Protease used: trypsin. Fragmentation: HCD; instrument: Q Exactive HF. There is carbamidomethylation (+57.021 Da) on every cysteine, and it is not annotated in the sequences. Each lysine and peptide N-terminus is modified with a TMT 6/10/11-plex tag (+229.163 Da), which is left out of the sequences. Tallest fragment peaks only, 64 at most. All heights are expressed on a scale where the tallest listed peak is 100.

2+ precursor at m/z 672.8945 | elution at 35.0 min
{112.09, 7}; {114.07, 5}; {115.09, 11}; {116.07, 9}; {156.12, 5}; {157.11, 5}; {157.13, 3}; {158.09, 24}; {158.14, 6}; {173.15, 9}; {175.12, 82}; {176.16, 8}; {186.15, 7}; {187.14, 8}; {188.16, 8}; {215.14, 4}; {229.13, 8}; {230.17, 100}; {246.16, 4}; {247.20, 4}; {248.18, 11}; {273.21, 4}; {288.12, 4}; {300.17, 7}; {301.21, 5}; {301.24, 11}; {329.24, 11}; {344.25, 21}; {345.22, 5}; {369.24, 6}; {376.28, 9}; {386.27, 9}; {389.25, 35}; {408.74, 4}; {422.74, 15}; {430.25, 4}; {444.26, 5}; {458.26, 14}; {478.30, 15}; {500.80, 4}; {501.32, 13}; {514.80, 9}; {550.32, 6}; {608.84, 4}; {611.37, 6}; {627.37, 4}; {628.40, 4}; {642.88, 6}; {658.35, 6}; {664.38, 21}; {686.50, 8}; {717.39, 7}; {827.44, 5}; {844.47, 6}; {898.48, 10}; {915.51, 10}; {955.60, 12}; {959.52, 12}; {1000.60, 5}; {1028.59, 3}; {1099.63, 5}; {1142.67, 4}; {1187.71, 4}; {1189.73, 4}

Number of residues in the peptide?
Residues: 10.

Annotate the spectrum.
175.12,y1
246.16,y2
501.32,y5
717.39,y7
959.52,y9
386.27,b1
628.40,b3
844.47,b5
422.74,b5²⁺
915.51,b6
458.26,b6²⁺
1028.59,b7
514.80,b7²⁺
1099.63,b8
550.32,b8²⁺
157.11,y1-H2O
158.09,y1-NH3
229.13,y2-NH3
300.17,y3-NH3
611.37,b3-NH3
827.44,b5-NH3
898.48,b6-NH3
1000.60,a7
664.38,p-NH3²⁺
288.12,internal SEA
112.09,Imm-R-NH3
230.17,tag ion

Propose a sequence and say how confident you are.
RLESEAIAAR, 99%

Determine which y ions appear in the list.
y1, y2, y5, y7 and y9.

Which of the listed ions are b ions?
b1, b3, b5, b6, b7 and b8.

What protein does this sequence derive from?
AAA+ ATPase domain-containing protein (EMIHUDRAFT_468866, R1EWL5), residues 78 to 87; the same sequence is also encoded elsewhere (other genes: 2).

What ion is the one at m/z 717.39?
You are looking at y7 at m/z 717.39, which corresponds to the last 7 residues (SEAIAAR), charge 1+.